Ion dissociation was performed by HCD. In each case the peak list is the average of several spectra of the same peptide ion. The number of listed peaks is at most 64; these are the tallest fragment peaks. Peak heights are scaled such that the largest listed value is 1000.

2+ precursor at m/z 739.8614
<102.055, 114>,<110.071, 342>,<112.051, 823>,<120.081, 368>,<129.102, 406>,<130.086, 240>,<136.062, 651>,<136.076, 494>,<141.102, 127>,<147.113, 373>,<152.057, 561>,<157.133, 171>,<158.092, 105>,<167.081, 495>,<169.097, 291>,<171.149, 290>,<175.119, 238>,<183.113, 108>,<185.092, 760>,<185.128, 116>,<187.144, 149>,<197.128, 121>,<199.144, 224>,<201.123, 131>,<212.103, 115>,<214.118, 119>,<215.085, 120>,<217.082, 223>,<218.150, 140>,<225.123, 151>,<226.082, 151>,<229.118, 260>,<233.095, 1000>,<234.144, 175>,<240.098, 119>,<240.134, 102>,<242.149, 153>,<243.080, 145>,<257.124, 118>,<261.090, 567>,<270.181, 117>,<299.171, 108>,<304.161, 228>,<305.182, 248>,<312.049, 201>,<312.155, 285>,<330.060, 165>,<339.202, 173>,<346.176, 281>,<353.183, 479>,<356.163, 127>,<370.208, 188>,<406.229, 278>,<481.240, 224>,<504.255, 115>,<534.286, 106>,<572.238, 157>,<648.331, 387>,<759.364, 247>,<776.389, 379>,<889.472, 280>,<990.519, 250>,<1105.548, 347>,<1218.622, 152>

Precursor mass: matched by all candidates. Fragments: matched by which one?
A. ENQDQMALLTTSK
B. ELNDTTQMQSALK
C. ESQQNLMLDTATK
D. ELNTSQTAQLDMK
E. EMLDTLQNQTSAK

EMLDTLQNQTSAK, choice E.

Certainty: 99%
Peak assignments: 147.113 (y1), 218.150 (y2), 305.182 (y3), 406.229 (y4), 534.286 (y5), 648.331 (y6), 776.389 (y7), 889.472 (y8), 990.519 (y9), 1105.548 (y10), 1218.622 (y11), 261.090 (b2), 129.102 (y1-H2O), 130.086 (y1-NH3), 201.123 (y2-NH3), 759.364 (y7-NH3), 243.080 (b2-H2O), 356.163 (b3-H2O), 572.238 (b5-H2O), 102.055 (a1), 233.095 (a2), 346.176 (a3)